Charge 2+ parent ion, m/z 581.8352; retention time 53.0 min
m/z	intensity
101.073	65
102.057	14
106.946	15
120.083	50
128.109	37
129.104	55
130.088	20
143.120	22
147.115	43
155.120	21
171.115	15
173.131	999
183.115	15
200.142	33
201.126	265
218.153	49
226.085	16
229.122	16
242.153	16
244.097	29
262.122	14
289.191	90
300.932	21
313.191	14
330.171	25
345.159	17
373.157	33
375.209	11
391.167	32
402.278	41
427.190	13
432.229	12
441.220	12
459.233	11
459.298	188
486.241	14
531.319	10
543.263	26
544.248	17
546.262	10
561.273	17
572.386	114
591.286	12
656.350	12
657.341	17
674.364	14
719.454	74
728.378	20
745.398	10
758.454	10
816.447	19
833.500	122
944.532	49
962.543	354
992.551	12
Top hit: TVENFLGLAAK
Est. probability: 99%
Modifications: none
Molecular formula: C53H87N13O16
Mass error: +14.2 ppm
Cleavages seen: 9 of 10
Protein match: Peptidyl-prolyl cis-trans isomerase (RAK27_00035, A0AAW9JKY5)
Residues: 39-49
Taxon: Carnobacterium maltaromaticum
Observed mass: 1161.656 Da
Peak labels: [(102.057, "immonium E"), (120.083, "immonium F"), (129.104, "y1-H2O"), (130.088, "y1-NH3"), (143.120, "int. LG-CO"), (147.115, "y1"), (171.115, "int. LG"), (173.131, "a2"), (183.115, "b2-H2O"), (200.142, "y2-H2O"), (201.126, "b2"), (218.153, "y2"), (226.085, "int. EN-H2O"), (229.122, "int. VE"), (242.153, "int. GLA"), (244.097, "int. EN"), (262.122, "int. NF"), (289.191, "y3"), (313.191, "int. GLAA"), (330.171, "b3"), (373.157, "int. ENF-H2O"), (375.209, "int. NFL"), (391.167, "int. ENF"), (402.278, "y4"), (427.190, "b4-NH3"), (432.229, "int. NFLG"), (459.298, "y5"), (572.386, "y6"), (591.286, "b5"), (719.454, "y7"), (833.500, "y8"), (944.532, "y9-H2O"), (962.543, "y9")]

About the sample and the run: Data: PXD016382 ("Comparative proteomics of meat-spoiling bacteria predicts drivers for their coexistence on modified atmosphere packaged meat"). Recorded for this sample: material: bacterial cells; medium: meat simulation medium; time: exponential growth phase. Proteins were cut into peptides with trypsin. MS instrument: Q Exactive HF-X | fragmentation: HCD.